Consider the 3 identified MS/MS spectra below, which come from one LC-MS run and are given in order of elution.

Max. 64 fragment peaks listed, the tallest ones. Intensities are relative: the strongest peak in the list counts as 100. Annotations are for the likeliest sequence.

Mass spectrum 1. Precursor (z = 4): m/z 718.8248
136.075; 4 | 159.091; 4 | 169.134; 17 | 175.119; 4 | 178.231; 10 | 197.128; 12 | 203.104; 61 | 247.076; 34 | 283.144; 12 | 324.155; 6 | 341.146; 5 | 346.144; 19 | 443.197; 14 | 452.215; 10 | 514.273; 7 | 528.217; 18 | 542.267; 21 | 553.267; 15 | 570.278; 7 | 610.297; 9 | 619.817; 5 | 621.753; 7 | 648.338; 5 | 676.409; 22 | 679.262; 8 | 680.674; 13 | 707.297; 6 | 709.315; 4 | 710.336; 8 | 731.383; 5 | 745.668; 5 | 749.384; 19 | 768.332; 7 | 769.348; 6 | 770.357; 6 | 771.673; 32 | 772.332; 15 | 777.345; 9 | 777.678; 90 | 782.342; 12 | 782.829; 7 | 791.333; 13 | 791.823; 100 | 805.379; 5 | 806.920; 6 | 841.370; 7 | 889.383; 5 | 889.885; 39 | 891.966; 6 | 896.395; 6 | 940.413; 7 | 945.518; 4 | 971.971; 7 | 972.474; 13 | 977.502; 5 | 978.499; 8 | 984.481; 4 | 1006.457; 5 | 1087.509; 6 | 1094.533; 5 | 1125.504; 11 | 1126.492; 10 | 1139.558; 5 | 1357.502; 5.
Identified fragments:
mz,ion
175.119,y1 +R
553.267,y4 +QSY
610.297,y5 +G
782.342,y7 +GN[Deamidated]
621.753,y10 2+ +C[Carbamidomethyl]YH
679.262,y11 2+ +D
791.823,y13 2+ +PQ
528.217,y13 3+
889.885,y15 2+ +PV
940.413,y16 2+ +T
777.678,y20 3+
247.076,b2 +MD
346.144,b3 +V
443.197,b4 +P
542.267,b5 +V
1094.533,b10
514.273,a5
169.134,int(VP-CO)
197.128,int(VP)
324.155,int(PPE)
341.146,int(PQD)
452.215,int(PPEQ)
648.338,int(PVPPEQ)
136.075,imm(Y)
Suggested sequence: MDVPVPPEQTPVPQDC[Carbamidomethyl]YHGN[Deamidated]GQSYR (95%)
Elemental formula: C123H182N34O42S2
Error: +3.8 ppm
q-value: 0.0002

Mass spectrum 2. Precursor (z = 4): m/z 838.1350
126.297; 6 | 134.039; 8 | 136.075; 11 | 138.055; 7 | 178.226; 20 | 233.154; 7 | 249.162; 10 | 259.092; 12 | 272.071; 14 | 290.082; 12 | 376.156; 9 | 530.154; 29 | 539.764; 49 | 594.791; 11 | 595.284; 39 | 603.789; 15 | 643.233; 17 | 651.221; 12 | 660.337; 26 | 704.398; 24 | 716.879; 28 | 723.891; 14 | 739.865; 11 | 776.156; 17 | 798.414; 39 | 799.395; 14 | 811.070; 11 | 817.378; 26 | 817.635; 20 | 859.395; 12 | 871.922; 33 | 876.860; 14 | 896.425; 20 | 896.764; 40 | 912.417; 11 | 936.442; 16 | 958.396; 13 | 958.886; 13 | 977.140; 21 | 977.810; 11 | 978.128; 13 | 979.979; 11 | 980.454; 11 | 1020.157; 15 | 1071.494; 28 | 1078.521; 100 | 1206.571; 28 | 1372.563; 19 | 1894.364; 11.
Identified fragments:
mz,ion
1078.521,y9
539.764,y9 2+
1206.571,y10 +Q
603.789,y10 2+
660.337,y11 2+ +I
716.879,y12 2+ +L
798.414,y13 2+ +Y
871.922,y14 2+ +M[Oxidation]
936.442,y15 2+ +E
979.979,y16 2+ +S
896.425,y23 3+
977.140,y25 3+ +EI
1020.157,y26 3+ +E
290.082,b2 +EC[Carbamidomethyl]
876.860,b15 2+
958.396,b16 2+ +Y
594.791,y10-H2O 2+
595.284,y10-NH3 2+
272.071,b2-H2O
530.154,b4-H2O
643.233,b5-H2O
912.417,b7-H2O
1372.563,b12-NH3
259.092,int(EE)
136.075,imm(Y)
896.764,y23 3+ isotope
Suggested sequence: EC[Carbamidomethyl]EEIIRN[Deamidated]GGETSEM[Oxidation]YLIQPEDSSKPYR picked at isotope +2 (90%)
Elemental formula: C140H219N37O54S2

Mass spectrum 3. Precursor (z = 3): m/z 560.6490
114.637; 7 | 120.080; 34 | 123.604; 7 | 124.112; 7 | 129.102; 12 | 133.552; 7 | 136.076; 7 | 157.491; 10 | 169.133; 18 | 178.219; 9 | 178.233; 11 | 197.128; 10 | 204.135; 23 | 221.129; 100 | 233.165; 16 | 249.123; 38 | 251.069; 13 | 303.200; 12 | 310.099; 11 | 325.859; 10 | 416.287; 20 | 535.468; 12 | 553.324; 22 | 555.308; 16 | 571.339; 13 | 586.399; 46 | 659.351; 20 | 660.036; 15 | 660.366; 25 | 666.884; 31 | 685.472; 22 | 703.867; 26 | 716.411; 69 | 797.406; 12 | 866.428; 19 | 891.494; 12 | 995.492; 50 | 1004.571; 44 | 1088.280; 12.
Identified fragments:
mz,ion
204.135,y2 +GK
303.200,y3 +V
416.287,y4 +L
586.399,y6 +GI
685.472,y7 +V
1004.571,y10 +PAE[Cation:Na]
553.324,y11 2+ +T
666.884,y13 2+ +NI
716.411,y14 2+ +V
249.123,b2 +TF
995.492,b9
129.102,y1-H2O
659.351,b6-NH3
221.129,a2
120.080,imm(F)
Suggested sequence: TFVNITPAEVGILVGK, carrying a sodium ion in place of a proton (+21.982 Da) at an undetermined site (90%)

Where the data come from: Cleavage enzyme: trypsin. Peptides were fragmented with HCD and the spectra were recorded on Orbitrap Fusion Lumos.